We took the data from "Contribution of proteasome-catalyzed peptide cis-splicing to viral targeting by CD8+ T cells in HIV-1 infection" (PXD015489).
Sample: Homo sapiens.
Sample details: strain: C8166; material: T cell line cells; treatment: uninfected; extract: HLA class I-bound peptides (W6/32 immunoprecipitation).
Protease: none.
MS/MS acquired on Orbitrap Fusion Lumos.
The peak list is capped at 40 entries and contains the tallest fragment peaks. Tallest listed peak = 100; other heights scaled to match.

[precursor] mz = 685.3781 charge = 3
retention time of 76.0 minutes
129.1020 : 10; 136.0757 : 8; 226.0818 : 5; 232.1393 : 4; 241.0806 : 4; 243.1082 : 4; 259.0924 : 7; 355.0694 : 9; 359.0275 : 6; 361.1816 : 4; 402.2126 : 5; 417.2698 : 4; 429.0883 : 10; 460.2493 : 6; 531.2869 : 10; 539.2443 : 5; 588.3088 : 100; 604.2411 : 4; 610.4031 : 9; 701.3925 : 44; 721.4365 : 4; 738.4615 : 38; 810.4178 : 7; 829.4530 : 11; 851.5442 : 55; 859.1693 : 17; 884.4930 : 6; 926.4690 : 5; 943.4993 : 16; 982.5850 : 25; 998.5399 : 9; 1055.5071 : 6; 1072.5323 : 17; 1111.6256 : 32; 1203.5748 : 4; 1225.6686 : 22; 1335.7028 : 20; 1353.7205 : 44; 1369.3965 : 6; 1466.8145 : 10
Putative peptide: QLRVLQLMENQIGAVERG (prob. 99%)
PTMs: none
Molecular formula: C87H152N28O27S
Calculated mass: 2053.1102 Da
Mass error: +1.1 ppm
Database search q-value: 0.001
Species: Homo sapiens
Precursor neutral mass: 2053.112 Da
Fragment matches: 232.1393 [y2] | 243.1082 [internal NQ] | 361.1816 [y3] | 417.2698 [b7-H2O^2] | 460.2493 [y4] | 531.2869 [y5] | 588.3088 [y6] | 610.4031 [b5] | 701.3925 [y7] | 721.4365 [b6-NH3] | 738.4615 [b6] | 829.4530 [y8] | 851.5442 [b7] | 926.4690 [y9-NH3] | 943.4993 [y9] | 982.5850 [b8] | 1055.5071 [y10-NH3] | 1072.5323 [y10] | 1111.6256 [b9] | 1203.5748 [y11] | 1225.6686 [b10] | 1353.7205 [b11] | 1466.8145 [b12]